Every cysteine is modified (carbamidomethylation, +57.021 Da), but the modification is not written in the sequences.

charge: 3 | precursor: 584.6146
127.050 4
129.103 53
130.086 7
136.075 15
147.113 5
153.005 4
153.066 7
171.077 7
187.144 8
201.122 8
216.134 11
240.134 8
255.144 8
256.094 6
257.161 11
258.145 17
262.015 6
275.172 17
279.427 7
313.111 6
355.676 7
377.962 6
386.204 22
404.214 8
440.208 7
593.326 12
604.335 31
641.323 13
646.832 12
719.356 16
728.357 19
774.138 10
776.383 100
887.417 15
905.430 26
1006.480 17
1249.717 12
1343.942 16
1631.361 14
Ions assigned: 147.113 is y1 +K; 275.172 is y2 +Q; 404.214 is y3 +E; 604.335 is y5 +SL; 719.356 is y6 +D; 776.383 is y7 +G; 905.430 is y8 +E; 1006.480 is y9 +T; 216.134 is b2 +SK; 129.103 is y1-H2O; 130.086 is y1-NH3; 257.161 is y2-H2O; 258.145 is y2-NH3; 386.204 is y3-H2O; 887.417 is y8-H2O; 641.323 is b6-H2O; 728.357 is b7-H2O; 201.122 is SL internal
Interpretation: SKLDNTSTEGDSLEQK
Match probability: 99%
Modifications: none | Matched intensity: 68% | Backbone bonds with an ion: 9 of 15 | Protein: Uncharacterized protein (CAALFM_C704140CA, A0A1D8PRI6) | Residues: 188-203 | Protein's organism: Candida albicans | Precursor neutral mass: 1750.822 Da | Stretches of unproven order: S1-K2, L3-S7, S12-L13

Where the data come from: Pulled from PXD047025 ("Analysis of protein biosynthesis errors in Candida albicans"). The sample derives from Candida albicans. Conditions of this sample: strain: T0; genotype: wild type; material: cells; medium: YPD; time: exponential phase (OD 1.0-1.5). The proteins underwent trypsin digestion. The mass spectrometer used for acquisition was Q Exactive.